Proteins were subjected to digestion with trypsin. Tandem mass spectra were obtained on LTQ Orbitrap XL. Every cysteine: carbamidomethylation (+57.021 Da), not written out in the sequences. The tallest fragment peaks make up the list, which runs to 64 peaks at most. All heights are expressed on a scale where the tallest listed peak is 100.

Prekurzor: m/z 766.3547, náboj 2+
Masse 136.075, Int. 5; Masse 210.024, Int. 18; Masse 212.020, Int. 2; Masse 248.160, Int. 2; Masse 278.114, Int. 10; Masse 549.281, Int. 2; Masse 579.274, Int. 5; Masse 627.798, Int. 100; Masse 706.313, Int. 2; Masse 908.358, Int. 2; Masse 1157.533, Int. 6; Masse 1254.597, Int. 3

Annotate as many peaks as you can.
136.075 -> Y immonium, 248.160 -> y2, 278.114 -> b2, 549.281 -> y5, 579.274 -> y12++, 627.798 -> y13++, 1157.533 -> y12, 1254.597 -> y13

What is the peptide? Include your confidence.
YNPPNGGPADSDVTK
Confidence: 90%
Could also be: nothing close

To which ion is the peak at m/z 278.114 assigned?
Identity of m/z 278.114: b2 - the first 2 residues (YN), charge 1+.